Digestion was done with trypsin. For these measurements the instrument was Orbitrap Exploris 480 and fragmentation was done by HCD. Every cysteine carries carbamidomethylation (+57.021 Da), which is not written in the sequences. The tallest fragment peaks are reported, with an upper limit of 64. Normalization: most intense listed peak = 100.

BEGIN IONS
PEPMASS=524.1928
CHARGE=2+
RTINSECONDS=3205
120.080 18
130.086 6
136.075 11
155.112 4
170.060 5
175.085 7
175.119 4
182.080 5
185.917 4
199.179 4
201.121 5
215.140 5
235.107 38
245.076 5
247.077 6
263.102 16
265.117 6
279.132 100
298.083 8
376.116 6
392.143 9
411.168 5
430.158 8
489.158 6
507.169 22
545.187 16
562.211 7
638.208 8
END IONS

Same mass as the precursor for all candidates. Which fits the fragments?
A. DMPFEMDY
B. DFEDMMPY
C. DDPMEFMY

Best fit: B

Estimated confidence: confident
Peak identities: F immonium = 120.080, Y immonium = 136.075, y1 = 182.080, a2 = 235.107, internal ED = 245.076, b2 = 263.102, y2 = 279.132, internal EDM = 376.116, b3 = 392.143, b4-H2O = 489.158, b4 = 507.169, b5 = 638.208